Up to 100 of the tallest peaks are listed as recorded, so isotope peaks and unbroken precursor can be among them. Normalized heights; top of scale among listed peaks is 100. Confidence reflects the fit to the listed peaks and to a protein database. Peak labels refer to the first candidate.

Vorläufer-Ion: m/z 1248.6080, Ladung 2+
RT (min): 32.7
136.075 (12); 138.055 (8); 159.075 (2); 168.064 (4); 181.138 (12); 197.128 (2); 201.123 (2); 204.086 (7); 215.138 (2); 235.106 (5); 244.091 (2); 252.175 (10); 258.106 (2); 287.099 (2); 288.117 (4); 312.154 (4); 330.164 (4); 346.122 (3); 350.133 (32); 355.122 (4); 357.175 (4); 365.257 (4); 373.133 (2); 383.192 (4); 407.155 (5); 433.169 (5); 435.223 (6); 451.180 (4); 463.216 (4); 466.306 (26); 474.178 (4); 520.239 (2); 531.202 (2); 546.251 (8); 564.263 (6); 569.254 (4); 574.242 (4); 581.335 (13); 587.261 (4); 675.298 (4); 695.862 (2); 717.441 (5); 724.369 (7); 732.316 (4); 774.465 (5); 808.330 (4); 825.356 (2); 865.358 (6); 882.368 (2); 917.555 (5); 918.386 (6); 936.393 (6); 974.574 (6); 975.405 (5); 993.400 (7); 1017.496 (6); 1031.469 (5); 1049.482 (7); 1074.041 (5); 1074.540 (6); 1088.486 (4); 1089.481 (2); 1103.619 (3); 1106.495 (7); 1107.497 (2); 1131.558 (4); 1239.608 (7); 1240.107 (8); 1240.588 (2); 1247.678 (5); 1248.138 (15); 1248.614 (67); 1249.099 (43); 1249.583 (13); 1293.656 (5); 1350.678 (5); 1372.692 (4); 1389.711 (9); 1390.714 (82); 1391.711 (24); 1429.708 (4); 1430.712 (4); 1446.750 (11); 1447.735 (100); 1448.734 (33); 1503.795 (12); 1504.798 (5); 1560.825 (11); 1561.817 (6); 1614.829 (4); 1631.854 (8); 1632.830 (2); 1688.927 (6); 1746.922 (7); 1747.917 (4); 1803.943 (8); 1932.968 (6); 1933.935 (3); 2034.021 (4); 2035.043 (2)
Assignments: 136.075 is imm. Y, 201.123 is internal SL, 235.106 is b2, 350.133 is b3, 435.223 is a4, 463.216 is b4, 546.251 is b5-H2O, 564.263 is b5, 675.298 is b6-H2O, 724.369 is y13 2+, 774.465 is y7, 808.330 is b7, 918.386 is b8-H2O, 936.393 is b8, 974.574 is y9, 1017.496 is y18 2+, 1031.469 is b9-H2O, 1049.482 is b9, 1074.041 is y19 2+, 1074.540 is y19 2+ isotope, 1103.619 is y10, 1131.558 is y20 2+, 1239.608 is precursor-H2O 2+, 1240.107 is precursor-H2O 2+ isotope, 1248.614 is precursor 2+, 1350.678 is y12, 1429.708 is y13-H2O, 1430.712 is y13-NH3, 1447.735 is y13, 1448.734 is y13 isotope, 1560.825 is y14, 1561.817 is y14 isotope, 1932.968 is y17, 2034.021 is y18
Sequence: YADLTEDQLPSC(cam)ESLKDTIARA
Probability: 90%
PTMs: carbamidomethylation on C12 | Chemical formula: C105H170N28O40S | Precursor mass error: +6.6 ppm | Species: Homo sapiens | Observed mass: 2495.201 Da

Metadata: This sample is of Homo sapiens origin. Fragmentation | HCD.